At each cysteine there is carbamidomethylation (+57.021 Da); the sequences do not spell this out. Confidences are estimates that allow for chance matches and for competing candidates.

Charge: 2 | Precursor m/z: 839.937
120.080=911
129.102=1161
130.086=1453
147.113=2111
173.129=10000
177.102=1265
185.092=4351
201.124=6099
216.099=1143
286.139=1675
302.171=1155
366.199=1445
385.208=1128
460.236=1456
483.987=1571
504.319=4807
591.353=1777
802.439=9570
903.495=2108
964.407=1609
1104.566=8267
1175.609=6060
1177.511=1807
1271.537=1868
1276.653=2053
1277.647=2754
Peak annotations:
147.113 y1 +K
504.319 y4 +PFL
591.353 y5 +S
802.439 y7 +PN
903.495 y8 +T
1104.566 y10 +SN
1175.609 y11 +A
1276.653 y12 +T
201.124 b2 +SI
302.171 b3 +T
129.102 y1-18
130.086 y1-17
385.208 b4-18
173.129 a2
185.092 int. SP
216.099 int. NT
120.080 imm(F)
1277.647 y12 M+1
Peptide: SITTTASNTPNSPFLK (0.99)
Molecular formula: C73H119N19O26 | Matched intensity: 84% | Observed mass: 1677.859 Da | Termini: one end was not made by the enzyme

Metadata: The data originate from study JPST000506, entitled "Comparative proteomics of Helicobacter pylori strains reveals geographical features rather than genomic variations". Recorded for this sample: organism: Helicobacter pylori. Peptides were produced with trypsin as the protease.